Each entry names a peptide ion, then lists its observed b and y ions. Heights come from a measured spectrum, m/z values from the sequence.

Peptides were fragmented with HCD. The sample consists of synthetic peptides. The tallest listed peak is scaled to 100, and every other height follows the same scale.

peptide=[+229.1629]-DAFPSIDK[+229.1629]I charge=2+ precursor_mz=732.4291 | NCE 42
1) 345.197; 85 <b1>
2) 416.234; 100 <b2>
3) 489.360; 67 <y2>
4) 563.303; 67 <b3>
5) 604.387; 20 <y3>
6) 660.355; 5 <b4>
7) 666.882; 2 <b8++>
8) 717.471; 8 <y4>
9) 747.387; 14 <b5>
10) 804.503; 7 <y5>
11) 860.472; 4 <b6>
12) 901.556; 37 <y6>
13) 975.498; 15 <b7>
14) 1048.624; 4 <y7>
15) 1119.661; 5 <y8>

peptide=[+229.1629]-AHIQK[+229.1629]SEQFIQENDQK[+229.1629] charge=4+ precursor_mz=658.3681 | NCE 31
1) 340.208; 4 <b4++>
2) 376.276; 44 <y1>
3) 418.252; 12 <b7+++>
4) 438.266; 12 <b2>
5) 460.938; 92 <b8+++>
6) 504.334; 40 <y2>
7) 509.961; 100 <b9+++>
8) 518.837; 8 <b5++>
9) 547.656; 24 <b10+++>
10) 551.350; 4 <b3>
11) 590.342; 24 <b11+++>
12) 619.361; 28 <y3>
13) 626.874; 24 <b7++>
14) 633.356; 12 <b12+++>
15) 690.904; 60 <b8++>
16) 709.713; 4 <b14+++>
17) 733.404; 36 <y4>
18) 764.438; 96 <b9++>
19) 820.980; 68 <b10++>
20) 862.447; 28 <y5>
21) 885.009; 24 <b11++>
22) 949.530; 12 <b12++>
23) 990.505; 20 <y6>
24) 1064.065; 4 <b14++>

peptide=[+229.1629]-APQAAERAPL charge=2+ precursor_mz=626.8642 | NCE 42
1) 229.155; 75 <y2>
2) 300.192; 8 <y3>
3) 301.207; 100 <b1>
4) 398.260; 4 <b2>
5) 456.293; 25 <y4>
6) 476.764; 5 <y9++>
7) 477.272; 52 <b7++>
8) 512.790; 5 <b8++>
9) 526.319; 23 <b3>
10) 561.317; 2 <b9++>
11) 585.336; 4 <y5>
12) 597.356; 28 <b4>
13) 656.373; 8 <y6>
14) 668.393; 20 <b5>
15) 727.410; 16 <y7>
16) 797.435; 15 <b6>
17) 855.468; 8 <y8>
18) 952.521; 59 <y9>
19) 953.537; 25 <b7>
20) 1024.574; 6 <b8>

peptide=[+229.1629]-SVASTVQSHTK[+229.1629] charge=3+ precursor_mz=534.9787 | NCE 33
1) 307.695; 41 <y3++>
2) 317.202; 3 <b1>
3) 351.211; 30 <y4++>
4) 376.276; 43 <y1>
5) 415.240; 16 <y5++>
6) 416.271; 6 <b2>
7) 464.774; 8 <y6++>
8) 477.323; 100 <y2>
9) 487.308; 14 <b3>
10) 563.806; 12 <b9++>
11) 574.340; 16 <b4>
12) 594.333; 3 <y9++>
13) 614.382; 38 <y3>
14) 675.387; 70 <b5>
15) 701.414; 51 <y4>
16) 774.456; 50 <b6>
17) 829.473; 14 <y5>
18) 902.514; 26 <b7>
19) 989.547; 25 <b8>
20) 1116.621; 3 <y8>